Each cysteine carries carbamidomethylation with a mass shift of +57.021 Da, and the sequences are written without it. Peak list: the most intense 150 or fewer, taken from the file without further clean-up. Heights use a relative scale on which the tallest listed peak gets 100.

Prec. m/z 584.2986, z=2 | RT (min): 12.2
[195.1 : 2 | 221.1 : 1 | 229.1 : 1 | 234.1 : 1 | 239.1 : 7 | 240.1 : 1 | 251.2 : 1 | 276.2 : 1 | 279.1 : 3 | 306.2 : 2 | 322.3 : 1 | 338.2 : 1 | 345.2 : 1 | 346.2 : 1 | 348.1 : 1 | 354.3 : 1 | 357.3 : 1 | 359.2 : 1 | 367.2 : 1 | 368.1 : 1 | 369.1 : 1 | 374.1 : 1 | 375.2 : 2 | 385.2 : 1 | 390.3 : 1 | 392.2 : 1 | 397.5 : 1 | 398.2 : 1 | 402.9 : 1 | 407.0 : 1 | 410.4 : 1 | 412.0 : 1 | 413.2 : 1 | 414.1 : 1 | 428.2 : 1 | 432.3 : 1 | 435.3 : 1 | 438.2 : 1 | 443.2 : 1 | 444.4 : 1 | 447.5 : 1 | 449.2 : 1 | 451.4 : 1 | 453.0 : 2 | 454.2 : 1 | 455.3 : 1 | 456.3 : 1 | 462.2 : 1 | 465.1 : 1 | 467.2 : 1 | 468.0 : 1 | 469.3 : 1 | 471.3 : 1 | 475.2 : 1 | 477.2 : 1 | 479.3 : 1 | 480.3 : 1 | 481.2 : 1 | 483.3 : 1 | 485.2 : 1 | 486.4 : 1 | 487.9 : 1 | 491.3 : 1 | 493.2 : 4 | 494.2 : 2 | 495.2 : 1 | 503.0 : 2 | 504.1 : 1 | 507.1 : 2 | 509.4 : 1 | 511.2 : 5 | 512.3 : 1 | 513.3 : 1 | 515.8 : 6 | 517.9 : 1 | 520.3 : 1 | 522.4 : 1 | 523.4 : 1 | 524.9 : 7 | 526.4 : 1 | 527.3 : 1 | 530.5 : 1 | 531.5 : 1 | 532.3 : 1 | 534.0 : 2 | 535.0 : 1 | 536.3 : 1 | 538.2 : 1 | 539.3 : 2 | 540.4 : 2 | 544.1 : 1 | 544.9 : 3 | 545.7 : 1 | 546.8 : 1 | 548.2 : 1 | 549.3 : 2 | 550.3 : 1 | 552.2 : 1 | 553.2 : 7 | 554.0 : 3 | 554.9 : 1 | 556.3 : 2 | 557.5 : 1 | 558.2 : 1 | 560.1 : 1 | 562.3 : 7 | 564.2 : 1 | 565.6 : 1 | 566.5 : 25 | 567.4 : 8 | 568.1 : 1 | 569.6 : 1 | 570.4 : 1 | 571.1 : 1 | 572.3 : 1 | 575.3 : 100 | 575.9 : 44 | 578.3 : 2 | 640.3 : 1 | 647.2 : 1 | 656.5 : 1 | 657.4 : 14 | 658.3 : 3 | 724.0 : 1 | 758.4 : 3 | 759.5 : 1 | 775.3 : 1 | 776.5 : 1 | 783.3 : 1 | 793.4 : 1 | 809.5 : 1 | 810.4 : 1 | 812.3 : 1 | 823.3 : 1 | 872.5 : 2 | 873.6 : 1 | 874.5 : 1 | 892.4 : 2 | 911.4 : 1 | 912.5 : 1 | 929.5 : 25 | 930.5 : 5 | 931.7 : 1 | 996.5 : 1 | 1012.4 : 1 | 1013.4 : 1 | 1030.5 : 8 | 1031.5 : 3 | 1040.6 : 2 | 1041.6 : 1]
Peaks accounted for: y6 (657.4); y7 +T (758.4); y8 +N (872.5); y9 +G (929.5); b2 +HT (239.1); b5 +GNT (511.2); b3-NH3 (279.1); b5-H2O (493.2); parent-H2O 2+ (575.3); b5 isotope (512.3); y6 isotope (658.3); y7 isotope (759.5); y8 isotope (873.6); y9 isotope (930.5)
Match: HTGNTPGQVRT (99%)
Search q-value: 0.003; Neutral mass: 1166.583 Da; Peptide ends: one end was not made by the enzyme; Order taken from the database: H1-T2, P6-T11

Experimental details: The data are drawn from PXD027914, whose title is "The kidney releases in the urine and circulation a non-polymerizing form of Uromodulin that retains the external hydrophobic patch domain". Source organism: Homo sapiens. Protein digestion was performed with chymotrypsin. The peptide ions were fragmented by CID. Fragments were measured at unit resolution, so match them within 0.5 m/z.